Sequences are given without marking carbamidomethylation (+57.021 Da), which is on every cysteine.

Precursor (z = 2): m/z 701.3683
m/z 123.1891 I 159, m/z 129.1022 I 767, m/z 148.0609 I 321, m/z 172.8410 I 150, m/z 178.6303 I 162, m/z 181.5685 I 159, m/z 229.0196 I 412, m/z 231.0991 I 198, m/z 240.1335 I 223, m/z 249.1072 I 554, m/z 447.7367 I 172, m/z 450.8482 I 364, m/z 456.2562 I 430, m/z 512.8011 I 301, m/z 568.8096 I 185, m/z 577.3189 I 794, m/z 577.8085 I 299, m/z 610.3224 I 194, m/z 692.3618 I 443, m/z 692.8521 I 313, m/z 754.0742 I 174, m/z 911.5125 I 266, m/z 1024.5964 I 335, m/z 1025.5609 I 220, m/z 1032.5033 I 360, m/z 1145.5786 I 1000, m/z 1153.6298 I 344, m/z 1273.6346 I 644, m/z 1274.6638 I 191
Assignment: KQLERQQLETE [almost certain]
PTMs: none | Formula: C58H100N18O22 | Precursor mass error: -2.8 ppm | Share of listed intensity explained: 68% | Organism: Homo sapiens
Matched peaks: 148.0609 y1, 249.1072 y2, 1032.5033 y8, 1145.5786 y9, 1273.6346 y10, 911.5125 b7, 456.2562 b7++, 1024.5964 b8, 512.8011 b8++, 1153.6298 b9, 577.3189 b9++, 231.0991 y2-H2O, 240.1335 b2-NH3, 447.7367 b7-NH3++, 568.8096 b9-NH3++, 692.3618 precursor-H2O++, 692.8521 precursor-NH3++

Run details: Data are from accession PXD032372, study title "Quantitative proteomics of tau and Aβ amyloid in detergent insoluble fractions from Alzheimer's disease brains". The material is from Homo sapiens. Sample conditions: material: frontal cortex; clinical group: Alzheimer's disease. Protein digestion was performed with Lys-N. For these measurements the instrument was Orbitrap Eclipse and fragmentation was done by HCD.